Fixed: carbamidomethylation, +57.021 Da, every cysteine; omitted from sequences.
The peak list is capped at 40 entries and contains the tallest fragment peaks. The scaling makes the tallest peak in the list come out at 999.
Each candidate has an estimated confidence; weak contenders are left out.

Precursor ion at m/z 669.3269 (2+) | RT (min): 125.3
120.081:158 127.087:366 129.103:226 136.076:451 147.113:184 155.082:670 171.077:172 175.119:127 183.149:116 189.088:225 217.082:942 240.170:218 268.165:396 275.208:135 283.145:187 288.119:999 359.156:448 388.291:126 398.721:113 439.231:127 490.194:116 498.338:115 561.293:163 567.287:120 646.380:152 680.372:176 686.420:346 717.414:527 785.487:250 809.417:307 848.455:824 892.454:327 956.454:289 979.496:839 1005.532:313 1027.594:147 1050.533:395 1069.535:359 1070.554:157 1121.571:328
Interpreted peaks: 147.11 is y(1) +K; 275.21 is y(2) +K; 388.29 is y(3) +L; 646.38 is y(5) +EE; 717.41 is y(6) +A; 848.46 is y(7) +M; 979.50 is y(8) +M; 1050.53 is y(9) +A; 1121.57 is y(10) +A; 561.29 is y(10)++; 217.08 is b(2) +TD; 288.12 is b(3) +A; 359.16 is b(4) +A; 490.19 is b(5) +M; 129.10 is y(1)-H2O; 189.09 is a(2)
Putative peptide: TDAAMMAEELKK
Estimated confidence: 99%
Elemental formula: C55H96N14O20S2; Theoretical neutral mass: 1336.6367 Da; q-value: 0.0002; Neutral mass: 1336.639 Da; Specificity: one end was not made by the enzyme

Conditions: Sample organism: Homo sapiens. The sample: run type: pooled QC; method: Q Exactive HF-X, label-free data-dependent acquisition, unfractionated. Digested with trypsin. Fragmented by HCD.